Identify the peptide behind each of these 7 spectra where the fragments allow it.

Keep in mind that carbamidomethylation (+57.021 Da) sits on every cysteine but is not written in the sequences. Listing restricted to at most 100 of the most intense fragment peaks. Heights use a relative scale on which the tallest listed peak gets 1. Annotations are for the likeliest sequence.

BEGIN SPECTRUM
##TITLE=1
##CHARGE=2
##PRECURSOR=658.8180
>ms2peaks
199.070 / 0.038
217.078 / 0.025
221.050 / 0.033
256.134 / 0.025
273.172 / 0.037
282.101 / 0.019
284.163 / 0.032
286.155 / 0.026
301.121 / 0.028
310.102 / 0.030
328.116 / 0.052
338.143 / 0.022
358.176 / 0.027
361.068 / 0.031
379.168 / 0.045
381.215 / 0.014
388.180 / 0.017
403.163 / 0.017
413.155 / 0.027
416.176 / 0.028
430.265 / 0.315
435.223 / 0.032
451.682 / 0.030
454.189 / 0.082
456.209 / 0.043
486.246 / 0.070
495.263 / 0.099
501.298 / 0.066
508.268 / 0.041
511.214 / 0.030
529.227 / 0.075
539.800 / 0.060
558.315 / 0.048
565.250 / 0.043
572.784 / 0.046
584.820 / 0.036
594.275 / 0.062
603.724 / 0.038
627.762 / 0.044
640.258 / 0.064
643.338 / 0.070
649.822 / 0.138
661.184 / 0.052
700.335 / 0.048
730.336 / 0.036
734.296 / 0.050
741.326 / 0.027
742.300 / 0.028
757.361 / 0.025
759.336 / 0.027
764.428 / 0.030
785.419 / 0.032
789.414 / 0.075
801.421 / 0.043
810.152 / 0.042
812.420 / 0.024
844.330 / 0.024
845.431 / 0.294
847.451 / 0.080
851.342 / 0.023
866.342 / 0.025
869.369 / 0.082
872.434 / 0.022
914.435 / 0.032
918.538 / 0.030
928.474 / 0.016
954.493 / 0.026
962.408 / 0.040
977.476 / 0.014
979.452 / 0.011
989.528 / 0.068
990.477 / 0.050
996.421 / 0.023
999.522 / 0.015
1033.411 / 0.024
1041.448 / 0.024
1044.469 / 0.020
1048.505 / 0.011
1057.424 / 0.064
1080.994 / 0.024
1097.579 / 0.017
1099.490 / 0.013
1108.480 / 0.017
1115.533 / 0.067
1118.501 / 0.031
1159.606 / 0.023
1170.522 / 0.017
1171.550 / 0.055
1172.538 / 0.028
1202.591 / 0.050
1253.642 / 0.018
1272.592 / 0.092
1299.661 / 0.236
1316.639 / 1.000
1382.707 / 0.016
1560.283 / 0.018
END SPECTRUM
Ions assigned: nothing assigned
Candidates, best first: not identified

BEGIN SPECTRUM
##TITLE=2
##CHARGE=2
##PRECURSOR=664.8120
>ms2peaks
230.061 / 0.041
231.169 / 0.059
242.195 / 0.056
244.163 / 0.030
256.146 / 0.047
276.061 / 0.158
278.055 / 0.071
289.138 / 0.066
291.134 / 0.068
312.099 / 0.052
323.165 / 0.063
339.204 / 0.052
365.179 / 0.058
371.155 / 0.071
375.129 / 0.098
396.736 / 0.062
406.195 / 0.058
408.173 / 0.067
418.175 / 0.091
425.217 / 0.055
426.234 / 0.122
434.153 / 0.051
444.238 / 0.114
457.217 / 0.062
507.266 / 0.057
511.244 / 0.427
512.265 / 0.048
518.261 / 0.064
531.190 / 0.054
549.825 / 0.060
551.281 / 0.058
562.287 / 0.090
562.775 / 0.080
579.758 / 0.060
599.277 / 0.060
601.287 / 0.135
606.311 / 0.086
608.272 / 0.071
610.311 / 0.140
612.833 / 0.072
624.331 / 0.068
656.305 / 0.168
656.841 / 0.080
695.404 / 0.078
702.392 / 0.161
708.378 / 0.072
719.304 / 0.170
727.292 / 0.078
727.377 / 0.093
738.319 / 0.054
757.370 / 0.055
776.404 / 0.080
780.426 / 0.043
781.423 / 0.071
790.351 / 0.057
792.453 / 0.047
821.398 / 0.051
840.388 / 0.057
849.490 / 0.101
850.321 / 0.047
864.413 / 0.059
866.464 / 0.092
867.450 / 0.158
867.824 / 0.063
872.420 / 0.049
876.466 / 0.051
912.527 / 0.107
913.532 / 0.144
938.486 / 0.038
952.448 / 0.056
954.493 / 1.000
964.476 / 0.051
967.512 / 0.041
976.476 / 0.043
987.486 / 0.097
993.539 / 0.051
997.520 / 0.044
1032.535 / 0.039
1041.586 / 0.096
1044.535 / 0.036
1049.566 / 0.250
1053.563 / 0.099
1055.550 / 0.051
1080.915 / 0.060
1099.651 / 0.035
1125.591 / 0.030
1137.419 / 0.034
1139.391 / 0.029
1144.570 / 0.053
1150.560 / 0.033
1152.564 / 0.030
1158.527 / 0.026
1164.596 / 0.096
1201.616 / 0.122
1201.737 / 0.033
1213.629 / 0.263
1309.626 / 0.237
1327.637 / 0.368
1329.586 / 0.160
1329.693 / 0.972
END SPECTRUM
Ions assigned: nothing assigned
Candidates, best first: unknown

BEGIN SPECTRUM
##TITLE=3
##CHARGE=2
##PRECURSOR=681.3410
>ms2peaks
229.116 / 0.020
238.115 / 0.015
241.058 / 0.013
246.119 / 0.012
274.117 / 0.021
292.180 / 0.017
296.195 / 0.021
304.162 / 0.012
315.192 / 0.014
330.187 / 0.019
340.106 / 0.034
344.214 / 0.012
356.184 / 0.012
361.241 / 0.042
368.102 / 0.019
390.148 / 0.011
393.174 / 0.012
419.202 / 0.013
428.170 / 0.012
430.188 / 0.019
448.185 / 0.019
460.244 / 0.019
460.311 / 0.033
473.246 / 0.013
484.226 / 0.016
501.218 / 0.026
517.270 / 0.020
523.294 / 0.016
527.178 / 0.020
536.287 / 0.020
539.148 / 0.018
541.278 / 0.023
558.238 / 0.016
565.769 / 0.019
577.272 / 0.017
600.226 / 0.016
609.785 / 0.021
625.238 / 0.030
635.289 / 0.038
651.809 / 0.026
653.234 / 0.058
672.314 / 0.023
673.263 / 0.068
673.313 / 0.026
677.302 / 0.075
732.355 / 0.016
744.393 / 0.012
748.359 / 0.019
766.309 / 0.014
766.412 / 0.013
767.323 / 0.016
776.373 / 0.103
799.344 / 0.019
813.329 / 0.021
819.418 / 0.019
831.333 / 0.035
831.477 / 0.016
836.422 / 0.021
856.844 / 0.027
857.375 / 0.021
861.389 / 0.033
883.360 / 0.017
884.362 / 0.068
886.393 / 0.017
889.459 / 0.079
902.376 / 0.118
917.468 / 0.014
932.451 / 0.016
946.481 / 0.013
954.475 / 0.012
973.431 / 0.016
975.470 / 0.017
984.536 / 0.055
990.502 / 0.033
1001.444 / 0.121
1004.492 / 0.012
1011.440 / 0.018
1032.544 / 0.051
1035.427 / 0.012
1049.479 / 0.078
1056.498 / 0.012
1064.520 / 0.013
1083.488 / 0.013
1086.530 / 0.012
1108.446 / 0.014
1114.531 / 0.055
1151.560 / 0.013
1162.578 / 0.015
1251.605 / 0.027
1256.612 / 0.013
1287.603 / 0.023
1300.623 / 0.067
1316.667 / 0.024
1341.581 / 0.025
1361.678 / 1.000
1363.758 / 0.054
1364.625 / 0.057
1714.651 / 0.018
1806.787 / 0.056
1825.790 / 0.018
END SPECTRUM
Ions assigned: nothing assigned
Candidates, best first: not identified

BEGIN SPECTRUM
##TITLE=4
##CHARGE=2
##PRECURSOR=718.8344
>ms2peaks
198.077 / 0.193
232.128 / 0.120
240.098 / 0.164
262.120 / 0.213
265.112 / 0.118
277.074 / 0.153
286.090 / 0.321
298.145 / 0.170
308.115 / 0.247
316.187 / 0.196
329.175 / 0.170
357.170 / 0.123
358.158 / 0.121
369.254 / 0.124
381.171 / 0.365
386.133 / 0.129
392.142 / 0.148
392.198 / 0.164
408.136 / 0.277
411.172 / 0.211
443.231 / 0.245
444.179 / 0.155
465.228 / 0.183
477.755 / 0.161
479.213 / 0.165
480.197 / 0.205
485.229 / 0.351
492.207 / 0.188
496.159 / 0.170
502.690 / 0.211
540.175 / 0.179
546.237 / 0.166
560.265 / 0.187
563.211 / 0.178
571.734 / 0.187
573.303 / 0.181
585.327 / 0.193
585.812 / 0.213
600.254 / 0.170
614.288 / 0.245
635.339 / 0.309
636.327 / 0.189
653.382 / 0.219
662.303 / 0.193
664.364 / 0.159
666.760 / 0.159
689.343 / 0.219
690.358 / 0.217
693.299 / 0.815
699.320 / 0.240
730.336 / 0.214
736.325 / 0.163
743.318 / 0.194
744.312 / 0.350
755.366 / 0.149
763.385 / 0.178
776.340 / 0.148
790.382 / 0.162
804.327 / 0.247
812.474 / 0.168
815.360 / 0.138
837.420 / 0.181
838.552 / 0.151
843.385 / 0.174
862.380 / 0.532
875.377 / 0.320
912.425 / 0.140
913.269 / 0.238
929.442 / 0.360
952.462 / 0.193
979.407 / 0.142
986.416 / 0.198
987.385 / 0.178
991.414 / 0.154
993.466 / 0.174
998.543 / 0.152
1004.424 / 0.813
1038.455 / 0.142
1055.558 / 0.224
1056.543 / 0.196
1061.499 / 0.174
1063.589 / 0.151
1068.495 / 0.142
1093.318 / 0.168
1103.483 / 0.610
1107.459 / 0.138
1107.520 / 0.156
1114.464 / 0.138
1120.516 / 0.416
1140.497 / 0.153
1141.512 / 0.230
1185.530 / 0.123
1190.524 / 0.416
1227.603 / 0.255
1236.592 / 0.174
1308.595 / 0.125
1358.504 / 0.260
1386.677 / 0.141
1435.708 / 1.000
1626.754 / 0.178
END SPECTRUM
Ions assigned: nothing assigned
Candidates, best first: none found

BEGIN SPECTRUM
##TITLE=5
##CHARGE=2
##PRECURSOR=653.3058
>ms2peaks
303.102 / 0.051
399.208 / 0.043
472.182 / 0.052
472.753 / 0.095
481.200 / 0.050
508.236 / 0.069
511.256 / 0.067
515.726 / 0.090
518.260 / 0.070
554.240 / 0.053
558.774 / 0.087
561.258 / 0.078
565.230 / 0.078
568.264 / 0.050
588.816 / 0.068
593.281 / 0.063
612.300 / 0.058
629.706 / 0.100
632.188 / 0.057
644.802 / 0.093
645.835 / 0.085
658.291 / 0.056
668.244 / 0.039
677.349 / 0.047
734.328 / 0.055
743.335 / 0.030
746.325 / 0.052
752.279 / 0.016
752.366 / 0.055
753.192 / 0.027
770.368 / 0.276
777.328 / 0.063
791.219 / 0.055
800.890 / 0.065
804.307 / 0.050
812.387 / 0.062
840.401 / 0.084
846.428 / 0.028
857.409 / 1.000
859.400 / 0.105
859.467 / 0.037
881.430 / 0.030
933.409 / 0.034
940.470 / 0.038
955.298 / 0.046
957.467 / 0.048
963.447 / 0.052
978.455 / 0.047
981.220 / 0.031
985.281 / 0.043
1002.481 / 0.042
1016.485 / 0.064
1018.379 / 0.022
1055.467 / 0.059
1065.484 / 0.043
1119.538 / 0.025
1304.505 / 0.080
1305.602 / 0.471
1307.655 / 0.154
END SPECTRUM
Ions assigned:
857.409  y(7)
1305.602  prec
770.368  y(6)
644.802  prec-17^2
840.401  y(7)-17
752.366  y(6)-18
399.208  y(3)
1119.538  y(9)
Candidates, best first:
- ADYVSLEEHSR: 45%

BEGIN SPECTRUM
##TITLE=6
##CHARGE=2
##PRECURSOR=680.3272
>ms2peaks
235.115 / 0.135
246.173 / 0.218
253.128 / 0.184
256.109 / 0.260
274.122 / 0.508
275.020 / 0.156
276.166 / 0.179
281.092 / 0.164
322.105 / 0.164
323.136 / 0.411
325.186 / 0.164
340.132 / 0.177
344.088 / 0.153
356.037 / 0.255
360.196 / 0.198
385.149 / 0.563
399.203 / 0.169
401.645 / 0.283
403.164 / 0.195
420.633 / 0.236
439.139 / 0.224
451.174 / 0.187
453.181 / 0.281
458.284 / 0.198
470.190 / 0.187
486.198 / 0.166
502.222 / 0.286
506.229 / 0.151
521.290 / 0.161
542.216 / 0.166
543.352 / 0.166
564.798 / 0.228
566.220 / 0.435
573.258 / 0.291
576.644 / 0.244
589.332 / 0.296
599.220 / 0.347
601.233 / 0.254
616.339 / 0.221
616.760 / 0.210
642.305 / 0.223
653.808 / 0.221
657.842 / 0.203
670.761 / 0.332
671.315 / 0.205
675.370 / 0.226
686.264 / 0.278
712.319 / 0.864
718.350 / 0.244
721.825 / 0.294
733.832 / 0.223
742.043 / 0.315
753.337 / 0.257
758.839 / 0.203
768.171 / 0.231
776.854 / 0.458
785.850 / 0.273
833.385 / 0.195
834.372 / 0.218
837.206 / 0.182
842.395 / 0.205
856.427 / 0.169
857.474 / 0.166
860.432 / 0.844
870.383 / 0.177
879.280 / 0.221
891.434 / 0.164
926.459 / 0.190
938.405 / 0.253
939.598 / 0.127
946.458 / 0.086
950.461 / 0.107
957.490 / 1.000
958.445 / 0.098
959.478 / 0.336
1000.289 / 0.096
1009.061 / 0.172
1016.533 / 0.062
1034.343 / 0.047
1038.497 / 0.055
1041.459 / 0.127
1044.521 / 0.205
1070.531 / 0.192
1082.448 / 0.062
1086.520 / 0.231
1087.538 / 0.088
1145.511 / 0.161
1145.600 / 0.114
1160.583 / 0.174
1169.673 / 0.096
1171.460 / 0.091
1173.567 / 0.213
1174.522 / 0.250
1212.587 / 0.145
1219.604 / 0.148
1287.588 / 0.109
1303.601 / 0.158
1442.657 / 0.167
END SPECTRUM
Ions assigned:
957.490  y(8)
860.432  y(7)
385.149  b(3)-18
274.122  b(2)
256.109  b(2)-18
1086.520  y(9)
1173.567  y(10)
671.315  prec-18^2
403.164  b(3)
Candidates, best first:
- WSEPNEEELVK: 50%

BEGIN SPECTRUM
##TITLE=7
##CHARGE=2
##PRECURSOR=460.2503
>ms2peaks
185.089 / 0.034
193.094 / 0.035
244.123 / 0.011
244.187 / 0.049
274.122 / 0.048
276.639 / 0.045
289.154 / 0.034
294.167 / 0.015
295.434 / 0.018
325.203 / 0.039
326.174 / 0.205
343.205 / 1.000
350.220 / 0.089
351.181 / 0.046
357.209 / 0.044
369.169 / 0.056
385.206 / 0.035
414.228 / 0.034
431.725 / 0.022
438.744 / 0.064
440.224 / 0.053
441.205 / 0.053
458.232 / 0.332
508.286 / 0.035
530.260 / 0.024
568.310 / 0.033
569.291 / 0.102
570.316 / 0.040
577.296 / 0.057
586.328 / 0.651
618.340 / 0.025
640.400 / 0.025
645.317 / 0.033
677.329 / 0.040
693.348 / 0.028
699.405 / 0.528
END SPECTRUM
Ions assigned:
343.205  y(3)
586.328  y(5)
699.405  y(6)
458.232  y(4)
326.174  y(3)-17
569.291  y(5)-17
577.296  b(5)
440.224  y(4)-18
441.205  y(4)-17
357.209  int(LKD)
193.094  a(2)
289.154  b(5)^2
568.310  y(5)-18
Candidates, best first:
- GYLKDPAR: 85%

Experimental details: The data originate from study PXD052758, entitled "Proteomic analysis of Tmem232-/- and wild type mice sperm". The specimen is from Mus musculus. Protein digestion was performed with trypsin. Spectra from timsTOF Pro. Where isotope peaks gave a fragment's charge, it was converted to its singly charged m/z.